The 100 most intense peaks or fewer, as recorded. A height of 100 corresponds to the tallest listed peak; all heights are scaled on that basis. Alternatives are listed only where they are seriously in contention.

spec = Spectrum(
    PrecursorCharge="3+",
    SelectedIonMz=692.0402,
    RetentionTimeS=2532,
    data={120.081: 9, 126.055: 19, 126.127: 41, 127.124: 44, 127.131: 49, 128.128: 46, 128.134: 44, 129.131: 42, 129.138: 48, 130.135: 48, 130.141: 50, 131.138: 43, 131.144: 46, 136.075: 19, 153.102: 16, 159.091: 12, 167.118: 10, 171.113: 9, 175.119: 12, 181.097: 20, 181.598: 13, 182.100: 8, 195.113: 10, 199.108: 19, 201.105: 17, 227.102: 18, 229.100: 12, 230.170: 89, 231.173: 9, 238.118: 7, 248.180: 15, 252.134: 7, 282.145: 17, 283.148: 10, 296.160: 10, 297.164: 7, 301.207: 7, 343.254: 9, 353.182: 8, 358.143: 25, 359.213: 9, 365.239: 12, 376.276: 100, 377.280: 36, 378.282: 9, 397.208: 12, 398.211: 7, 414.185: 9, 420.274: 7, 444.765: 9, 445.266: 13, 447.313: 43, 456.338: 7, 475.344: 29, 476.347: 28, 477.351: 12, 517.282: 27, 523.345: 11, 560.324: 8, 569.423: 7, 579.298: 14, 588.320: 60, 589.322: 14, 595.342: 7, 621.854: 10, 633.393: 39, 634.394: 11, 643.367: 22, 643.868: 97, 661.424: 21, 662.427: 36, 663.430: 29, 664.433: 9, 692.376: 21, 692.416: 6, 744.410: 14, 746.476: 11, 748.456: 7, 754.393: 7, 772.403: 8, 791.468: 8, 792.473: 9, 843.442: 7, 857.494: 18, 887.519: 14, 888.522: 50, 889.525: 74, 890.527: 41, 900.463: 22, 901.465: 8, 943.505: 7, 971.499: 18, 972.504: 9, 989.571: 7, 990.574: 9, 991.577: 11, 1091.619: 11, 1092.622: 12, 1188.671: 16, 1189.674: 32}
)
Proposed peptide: (+229.16)-ESAAPSAGAPMEIWAK(+229.16)
Estimated confidence: 0.99
Also possible: -
Mods: a TMT 6/10/11-plex tag on the N-terminus and a TMT 6/10/11-plex tag on K16
Precursor mass error: +0.8 ppm
Intensity explained: 51%
Backbone bonds with an ion: 11 of 15
Protein's organism: Rattus norvegicus
Order not fixed by the main ion series: S2-A3, P5-S6, P10-E12
Annotated peaks: reporter at 126.127; reporter at 127.124; reporter at 127.131; reporter at 128.128; reporter at 128.134; reporter at 129.131; reporter at 129.138; reporter at 130.135; reporter at 130.141; reporter at 131.138; reporter at 131.144; immonium W at 159.091; cleaved tag at 230.170; cleaved tag isotope at 231.173; int. PME at 358.143; b(1) at 359.213; y(1) at 376.276; y(1) isotope at 377.280; y(1) 2nd isotope at 378.282; y(2) at 447.313; b(3) at 517.282; a(4) at 560.324; b(4) at 588.320; b(4) isotope at 589.322; y(3) at 633.393; y(3) isotope at 634.394; a(6) at 744.410; y(4) at 746.476; b(6)-H2O at 754.393; b(6) at 772.403; b(7) at 843.442; b(8) at 900.463; b(8) isotope at 901.465; a(9) at 943.505; b(9) at 971.499; b(9) isotope at 972.504

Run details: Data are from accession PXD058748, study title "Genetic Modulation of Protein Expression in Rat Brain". Organism(s): Rattus norvegicus. The sample: material: whole brain. Protease: trypsin. Tandem mass spectra were obtained on Orbitrap Fusion by means of HCD fragmentation.